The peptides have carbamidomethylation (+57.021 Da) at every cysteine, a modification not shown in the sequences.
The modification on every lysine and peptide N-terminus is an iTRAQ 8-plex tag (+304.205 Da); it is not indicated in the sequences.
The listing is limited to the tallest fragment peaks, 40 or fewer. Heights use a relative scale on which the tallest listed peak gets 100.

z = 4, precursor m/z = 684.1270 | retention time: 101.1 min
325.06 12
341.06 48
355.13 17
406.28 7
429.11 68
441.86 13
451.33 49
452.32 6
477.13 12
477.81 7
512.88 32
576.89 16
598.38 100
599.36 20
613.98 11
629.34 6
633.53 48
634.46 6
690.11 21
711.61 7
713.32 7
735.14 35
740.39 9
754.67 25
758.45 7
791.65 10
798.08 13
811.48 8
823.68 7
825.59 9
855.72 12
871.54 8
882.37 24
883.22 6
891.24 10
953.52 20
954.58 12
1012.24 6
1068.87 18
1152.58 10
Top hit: TFEEAAAQLLESSVQNLFK (confident)
Mods: only the fixed ones
Monoisotopic mass: 2732.4846 Da
Mass error: -2.1 ppm
Share of listed intensity explained: 70%
Backbone bonds with an ion: 13 of 18
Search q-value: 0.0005
Order taken from the database: F2-E4, S13-Q15
Peaks accounted for:
| m/z | ion |
|---|---|
| 451.33 | y1 |
| 598.38 | y2 |
| 711.61 | y3 |
| 825.59 | y4 |
| 613.98 | y8²⁺ |
| 735.14 | y10²⁺ |
| 791.65 | y11²⁺ |
| 855.72 | y12²⁺ |
| 406.28 | b1 |
| 811.48 | b4 |
| 882.37 | b5 |
| 441.86 | b5²⁺ |
| 512.88 | b7²⁺ |
| 1152.58 | b8 |
| 576.89 | b8²⁺ |
| 633.53 | b9²⁺ |
| 690.11 | b10²⁺ |
| 754.67 | b11²⁺ |
| 798.08 | b12²⁺ |
| 1012.24 | b16²⁺ |
| 1068.87 | b17²⁺ |
| 891.24 | y13²⁺ or b14²⁺ |
| 953.52 | b6 or y5 |
| 452.32 | y1 iso1 |
| 599.36 | y2 iso1 |
| 883.22 | b5 iso1 |

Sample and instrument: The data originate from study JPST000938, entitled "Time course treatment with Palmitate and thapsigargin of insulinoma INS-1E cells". This one is from Rattus rattus. Conditions of this sample: material: INS-1E insulinoma cells; strain: INS-1E. The peptides result from digestion with trypsin. The instrument in this experiment was LTQ Orbitrap Velos; ions were fragmented by CID. Fragment m/z values are accurate only to about 0.5.